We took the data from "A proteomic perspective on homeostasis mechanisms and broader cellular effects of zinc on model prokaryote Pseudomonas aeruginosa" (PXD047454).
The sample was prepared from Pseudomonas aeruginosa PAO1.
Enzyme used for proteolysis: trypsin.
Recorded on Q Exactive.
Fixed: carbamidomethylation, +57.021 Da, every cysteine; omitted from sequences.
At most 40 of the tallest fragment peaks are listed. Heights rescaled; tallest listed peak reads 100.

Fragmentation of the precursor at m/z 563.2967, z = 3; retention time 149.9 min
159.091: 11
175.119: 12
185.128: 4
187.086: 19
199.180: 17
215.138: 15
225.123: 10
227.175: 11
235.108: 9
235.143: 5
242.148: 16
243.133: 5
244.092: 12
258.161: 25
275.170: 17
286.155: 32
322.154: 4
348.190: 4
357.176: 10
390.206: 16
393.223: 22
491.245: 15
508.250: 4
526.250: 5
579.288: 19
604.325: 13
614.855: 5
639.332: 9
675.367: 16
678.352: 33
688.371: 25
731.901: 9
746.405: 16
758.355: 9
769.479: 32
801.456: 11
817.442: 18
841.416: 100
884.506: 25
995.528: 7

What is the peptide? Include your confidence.
LEEGDTLIAAAITDGAK
Chance of being right: 0.99

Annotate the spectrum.
275.170 (y3), 491.245 (y5), 604.325 (y6), 675.367 (y7), 746.405 (y8), 817.442 (y9), 243.133 (b2), 758.355 (b7), 187.086 (y4-NH3(2+)), 225.123 (b2-H2O), 215.138 (a2), 244.092 (int. DGA)
Likely co-fragmented peptide: VWYVADAFR (2+), giving 175.119 (y1), 286.155 (b2), 393.223 (y3), 508.250 (y4), 579.288 (y5), 678.352 (y6), 841.416 (y7)